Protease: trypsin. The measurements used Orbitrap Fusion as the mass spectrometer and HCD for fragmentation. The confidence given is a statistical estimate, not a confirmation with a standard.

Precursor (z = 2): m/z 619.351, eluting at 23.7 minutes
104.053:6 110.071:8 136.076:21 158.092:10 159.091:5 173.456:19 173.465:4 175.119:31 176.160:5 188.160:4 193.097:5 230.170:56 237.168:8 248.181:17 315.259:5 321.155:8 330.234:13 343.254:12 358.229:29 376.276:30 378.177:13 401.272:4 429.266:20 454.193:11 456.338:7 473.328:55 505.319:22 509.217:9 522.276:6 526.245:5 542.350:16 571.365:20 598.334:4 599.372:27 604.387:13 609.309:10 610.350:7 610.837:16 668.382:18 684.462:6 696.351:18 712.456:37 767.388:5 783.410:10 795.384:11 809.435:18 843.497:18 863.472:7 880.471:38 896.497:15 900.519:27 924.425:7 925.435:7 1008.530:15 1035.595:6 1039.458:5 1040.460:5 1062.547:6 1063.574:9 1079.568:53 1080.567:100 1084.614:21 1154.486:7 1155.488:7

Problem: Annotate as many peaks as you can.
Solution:
ion	m/z
y1 +R	175.12
y4 +MGY	526.25
y6 +GL	696.35
y7 +I	809.44
y8 +A	880.47
b1 +(tmt)-Q	358.23
b2 +A	429.27
b3 +I	542.35
b4 +G	599.37
b5 +L	712.46
b6 +M	843.50
b7 +G	900.52
b8 +Y	1063.57
y1-NH3	158.09
y2-NH3	321.16
y3-NH3	378.18
y4-NH3	509.22
a1	330.23
a2	401.27
a5	684.46
precursor-H2O^2	610.35
precursor-NH3^2	610.84
imm(M)	104.05
imm(Y)	136.08
tag ion	230.17

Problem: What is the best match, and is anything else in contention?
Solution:
1) (tmt)-QAIGLMGYR: 0.99

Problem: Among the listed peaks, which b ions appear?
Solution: b1, b2, b3, b4, b5, b6, b7 and b8.

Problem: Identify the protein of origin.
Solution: Grancalcin (GCA, P28676), residues 146 to 154.

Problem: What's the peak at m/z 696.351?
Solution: m/z: 696.351 | Ion: y6 | Description: the last 6 residues (GLMGYR), charge 1+